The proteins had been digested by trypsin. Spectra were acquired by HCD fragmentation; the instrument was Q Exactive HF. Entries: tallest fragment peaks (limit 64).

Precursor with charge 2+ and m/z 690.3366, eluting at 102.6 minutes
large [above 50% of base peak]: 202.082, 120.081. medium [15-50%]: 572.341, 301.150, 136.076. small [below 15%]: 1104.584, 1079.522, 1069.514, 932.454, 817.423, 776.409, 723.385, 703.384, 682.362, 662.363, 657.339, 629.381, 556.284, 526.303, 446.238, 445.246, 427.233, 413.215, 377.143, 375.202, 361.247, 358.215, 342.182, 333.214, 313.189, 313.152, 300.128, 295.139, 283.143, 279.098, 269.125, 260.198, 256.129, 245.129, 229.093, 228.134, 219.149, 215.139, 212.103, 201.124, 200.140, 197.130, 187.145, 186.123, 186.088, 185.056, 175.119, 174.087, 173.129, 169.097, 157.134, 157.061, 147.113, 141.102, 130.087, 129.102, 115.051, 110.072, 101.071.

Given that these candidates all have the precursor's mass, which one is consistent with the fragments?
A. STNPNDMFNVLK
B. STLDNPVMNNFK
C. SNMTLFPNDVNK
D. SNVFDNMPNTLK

Result: D, SNVFDNMPNTLK.

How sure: firm
Explained peaks: y1 147.113, y2 260.198, y3 361.247, y5 572.341, y6 703.384, y7 817.423, y8 932.454, y9 1079.522, b2 202.082, b3 301.150, y1-H2O 129.102, y1-NH3 130.087, b2-NH3 185.056, b3-H2O 283.143, a2 174.087, int. TL-CO 187.145, int. TL-H2O 197.130, int. PN 212.103, int. TL 215.139, int. PNT-H2O 295.139, int. PNT 313.152, int. FDN 377.143, immonium F 120.081